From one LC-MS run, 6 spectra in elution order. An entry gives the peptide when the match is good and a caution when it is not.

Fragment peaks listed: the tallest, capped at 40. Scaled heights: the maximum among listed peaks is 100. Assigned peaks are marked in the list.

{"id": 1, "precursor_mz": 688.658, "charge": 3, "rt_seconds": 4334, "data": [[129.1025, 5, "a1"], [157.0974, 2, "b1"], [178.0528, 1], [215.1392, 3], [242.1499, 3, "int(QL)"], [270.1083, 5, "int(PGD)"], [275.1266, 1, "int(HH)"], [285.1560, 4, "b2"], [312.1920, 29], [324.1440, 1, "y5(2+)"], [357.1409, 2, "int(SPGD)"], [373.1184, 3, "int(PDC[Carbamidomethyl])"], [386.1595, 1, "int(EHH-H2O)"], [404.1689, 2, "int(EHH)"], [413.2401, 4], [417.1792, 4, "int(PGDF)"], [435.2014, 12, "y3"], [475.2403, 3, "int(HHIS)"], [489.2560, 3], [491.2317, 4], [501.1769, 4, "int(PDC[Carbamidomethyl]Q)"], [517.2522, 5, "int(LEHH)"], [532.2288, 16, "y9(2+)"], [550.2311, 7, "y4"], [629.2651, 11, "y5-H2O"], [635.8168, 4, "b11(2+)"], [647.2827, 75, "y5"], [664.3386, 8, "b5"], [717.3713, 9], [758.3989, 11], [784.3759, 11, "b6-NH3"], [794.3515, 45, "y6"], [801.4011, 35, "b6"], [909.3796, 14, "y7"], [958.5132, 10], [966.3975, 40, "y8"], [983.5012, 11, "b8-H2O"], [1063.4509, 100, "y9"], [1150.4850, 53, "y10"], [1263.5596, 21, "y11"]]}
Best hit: [Carbamyl]-IQLEHHISPGDFPDC[Carbamidomethyl]QK
P(correct): 0.90
PTMs: carbamylation on the N-terminus and carbamidomethylation on C15
Share of listed intensity explained: 87%
Bonds covered: 12 of 16
From protein: EH domain-containing protein 2 (EHD2, Q9NZN4)
Precursor neutral mass: 2062.952 Da
Order not fixed by the main ion series: L3-H5, C15-K17

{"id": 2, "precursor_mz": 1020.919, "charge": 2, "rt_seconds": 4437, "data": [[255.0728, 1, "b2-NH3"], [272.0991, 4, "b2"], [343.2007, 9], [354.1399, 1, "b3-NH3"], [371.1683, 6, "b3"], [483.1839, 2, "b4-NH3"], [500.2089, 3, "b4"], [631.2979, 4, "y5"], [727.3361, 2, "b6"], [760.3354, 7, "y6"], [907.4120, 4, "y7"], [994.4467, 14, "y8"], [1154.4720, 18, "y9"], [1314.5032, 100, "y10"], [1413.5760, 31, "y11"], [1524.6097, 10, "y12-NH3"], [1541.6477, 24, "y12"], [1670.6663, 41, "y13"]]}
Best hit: [Carbamyl]-NNVEQVC[Carbamidomethyl]C[Carbamidomethyl]SFEC[Carbamidomethyl]QPAR
P(correct): 0.60
Other candidates: anything else (confidence 0.40)
Precursor neutral mass: 2039.823 Da

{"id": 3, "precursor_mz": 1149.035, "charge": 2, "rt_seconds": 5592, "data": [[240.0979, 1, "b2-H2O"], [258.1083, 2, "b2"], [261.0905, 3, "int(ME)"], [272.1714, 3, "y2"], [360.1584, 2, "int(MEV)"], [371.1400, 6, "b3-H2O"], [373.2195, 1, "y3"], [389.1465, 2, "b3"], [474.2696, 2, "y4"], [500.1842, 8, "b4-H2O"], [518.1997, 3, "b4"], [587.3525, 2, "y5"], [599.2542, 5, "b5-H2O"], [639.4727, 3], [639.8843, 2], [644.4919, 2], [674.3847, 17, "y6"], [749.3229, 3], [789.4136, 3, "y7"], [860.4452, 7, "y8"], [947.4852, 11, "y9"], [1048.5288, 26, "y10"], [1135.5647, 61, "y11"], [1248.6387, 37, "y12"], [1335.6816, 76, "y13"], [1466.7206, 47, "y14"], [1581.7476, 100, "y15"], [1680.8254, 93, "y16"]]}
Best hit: EQMEVVN[Deamidated]MSLSTSADSLTTPR
P(correct): 0.90
PTMs: deamidation on N7
Share of listed intensity explained: 98%
Bonds covered: 18 of 20
From protein: Laminin subunit alpha-4 (LAMA4, Q16363)
Precursor neutral mass: 2296.055 Da
Order not fixed by the main ion series: E1-Q2, P20-R21

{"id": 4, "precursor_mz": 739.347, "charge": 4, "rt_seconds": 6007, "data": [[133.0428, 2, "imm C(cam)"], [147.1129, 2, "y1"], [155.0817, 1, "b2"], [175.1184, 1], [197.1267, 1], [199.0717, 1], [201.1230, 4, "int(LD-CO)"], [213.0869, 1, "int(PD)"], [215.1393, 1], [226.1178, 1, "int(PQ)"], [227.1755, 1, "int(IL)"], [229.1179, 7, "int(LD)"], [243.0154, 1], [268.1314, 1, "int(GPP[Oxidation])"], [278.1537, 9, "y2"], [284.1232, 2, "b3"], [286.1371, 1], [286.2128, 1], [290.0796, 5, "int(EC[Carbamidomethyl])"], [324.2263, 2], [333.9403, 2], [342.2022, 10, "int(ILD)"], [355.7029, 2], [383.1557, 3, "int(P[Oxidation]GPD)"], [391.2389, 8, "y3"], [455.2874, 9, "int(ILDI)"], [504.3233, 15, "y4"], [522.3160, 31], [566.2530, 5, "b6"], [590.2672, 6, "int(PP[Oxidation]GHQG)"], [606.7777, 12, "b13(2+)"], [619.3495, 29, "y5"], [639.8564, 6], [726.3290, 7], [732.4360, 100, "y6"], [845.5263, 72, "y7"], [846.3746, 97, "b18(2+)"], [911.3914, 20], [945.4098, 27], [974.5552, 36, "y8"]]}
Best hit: GPEGPQGPP[Oxidation]GHQGPP[Oxidation]GPDEC[Carbamidomethyl]EILDIIMK
P(correct): 0.30
Other candidates: anything else (confidence 0.70)
Precursor neutral mass: 2953.359 Da

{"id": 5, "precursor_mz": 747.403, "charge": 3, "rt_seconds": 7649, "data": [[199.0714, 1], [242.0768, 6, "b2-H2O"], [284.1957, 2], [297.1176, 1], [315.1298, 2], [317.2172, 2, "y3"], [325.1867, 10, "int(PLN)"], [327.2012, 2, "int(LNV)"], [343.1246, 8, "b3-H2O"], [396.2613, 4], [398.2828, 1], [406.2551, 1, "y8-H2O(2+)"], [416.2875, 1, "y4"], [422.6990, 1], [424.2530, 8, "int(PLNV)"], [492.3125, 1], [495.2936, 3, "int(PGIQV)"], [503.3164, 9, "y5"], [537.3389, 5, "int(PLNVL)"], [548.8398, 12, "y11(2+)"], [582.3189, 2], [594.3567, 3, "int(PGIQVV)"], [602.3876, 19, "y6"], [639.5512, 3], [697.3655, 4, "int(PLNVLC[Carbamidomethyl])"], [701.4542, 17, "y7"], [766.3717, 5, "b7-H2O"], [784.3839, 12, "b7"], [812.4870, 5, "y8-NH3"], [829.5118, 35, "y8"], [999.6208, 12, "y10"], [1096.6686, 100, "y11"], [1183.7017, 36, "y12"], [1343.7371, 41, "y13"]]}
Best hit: [Carbamyl]-DTTPLNVLC[Carbamidomethyl]SPGIQVVSVGIK
P(correct): 0.65
Other candidates: anything else (confidence 0.35)
Precursor neutral mass: 2239.187 Da

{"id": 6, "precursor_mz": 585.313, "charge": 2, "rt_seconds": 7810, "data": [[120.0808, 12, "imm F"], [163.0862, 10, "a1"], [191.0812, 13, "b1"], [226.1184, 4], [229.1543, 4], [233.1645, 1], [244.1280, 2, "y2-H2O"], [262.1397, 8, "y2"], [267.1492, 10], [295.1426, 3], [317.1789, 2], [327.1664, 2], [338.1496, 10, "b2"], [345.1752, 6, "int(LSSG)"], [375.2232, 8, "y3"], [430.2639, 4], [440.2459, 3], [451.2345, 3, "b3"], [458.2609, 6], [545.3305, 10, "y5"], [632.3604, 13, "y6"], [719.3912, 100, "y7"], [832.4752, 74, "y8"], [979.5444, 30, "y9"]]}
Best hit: [Carbamyl]-FFLSSGLIDK
P(correct): 0.85
Other candidates: anything else (confidence 0.15)
PTMs: carbamylation on the N-terminus
Share of listed intensity explained: 88%
Bonds covered: 7 of 9
From protein: Transmembrane protein 43 (TMEM43, Q9BTV4)
Precursor neutral mass: 1168.611 Da
Order not fixed by the main ion series: G6-L7, D9-K10

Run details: In terms of species, the sample is from Homo sapiens. Cleavage enzyme: trypsin. Instrument used: Q Exactive.